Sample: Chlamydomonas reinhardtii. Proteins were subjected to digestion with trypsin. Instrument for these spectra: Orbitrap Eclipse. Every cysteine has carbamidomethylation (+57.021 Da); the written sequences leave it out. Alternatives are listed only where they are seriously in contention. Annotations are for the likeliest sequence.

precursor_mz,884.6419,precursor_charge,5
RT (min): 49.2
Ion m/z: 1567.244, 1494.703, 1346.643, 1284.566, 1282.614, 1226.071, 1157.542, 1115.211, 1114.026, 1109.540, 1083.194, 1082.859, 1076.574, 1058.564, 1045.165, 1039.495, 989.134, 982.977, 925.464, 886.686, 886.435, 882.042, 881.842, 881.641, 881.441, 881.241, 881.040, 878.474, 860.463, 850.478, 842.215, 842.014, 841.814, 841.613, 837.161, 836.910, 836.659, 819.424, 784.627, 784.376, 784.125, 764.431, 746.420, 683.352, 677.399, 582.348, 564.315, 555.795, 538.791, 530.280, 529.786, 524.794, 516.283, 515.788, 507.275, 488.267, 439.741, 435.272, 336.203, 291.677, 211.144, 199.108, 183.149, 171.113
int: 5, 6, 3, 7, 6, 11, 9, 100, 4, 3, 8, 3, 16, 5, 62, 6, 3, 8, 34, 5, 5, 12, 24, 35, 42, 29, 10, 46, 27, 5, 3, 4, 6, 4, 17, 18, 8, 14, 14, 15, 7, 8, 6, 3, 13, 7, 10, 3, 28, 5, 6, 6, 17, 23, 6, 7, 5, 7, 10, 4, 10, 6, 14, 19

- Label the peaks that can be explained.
  y29(3+) 1115.211 | y27(3+) 1045.165 | b8 878.474 | precursor-NH3(5+) 13C 881.441 | precursor-NH3(5+) 13C2 881.641 | y16(2+) 925.464 | precursor-NH3(5+) 881.241 | b10(2+) 538.791 | b8-H2O 860.463 | precursor-NH3(5+) 13C3 881.842 | int. PT-CO 171.113 | b10 1076.574 | y14(2+) 819.424 | int. PL-CO 183.149 | b6 677.399 | y21(2+) 1226.071 | b5 564.315 | b3 336.203 | precursor-H2O(5+) 881.040 | int. PL 211.144 | y20(2+) 1157.542 | b7 764.431 | y17(2+) 982.977 | y28(3+) 13C 1083.194 | b9(2+) 488.267 | y5 582.348 | b4 435.272 | int. PT 199.108 | b10-H2O(2+) 529.786 | b7-H2O 746.420 | y22(2+) 1282.614 | b10-H2O 1058.564 | y27(2+) 1567.244 | b8(2+) 439.741 | b10-NH3(2+) 530.280 | a8 850.478 | y5(2+) 291.677 | y19(2+) 1114.026 | y28(3+) 1082.859 | y25(3+) 989.134 | y9(2+) 555.795 | y23(2+) 1346.643 | int. PASWQL 683.352

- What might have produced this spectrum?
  {"VVHVEISNPTPLPASWQLHSFDDPDGVELENWVEPGRPR": "99%"}

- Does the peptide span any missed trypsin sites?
  Count: 0.

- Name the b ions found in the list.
  b3, b4, b5, b6, b7, b8, b9 and b10.

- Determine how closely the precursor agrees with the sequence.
  Using the theoretical m/z of 884.6417, one obtains an error of +0.3 ppm.

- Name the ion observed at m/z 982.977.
  The ion y17(2+) gives the peak at m/z 982.977; it corresponds to the last 17 residues (DPDGVELENWVEPGRPR), charge 2+.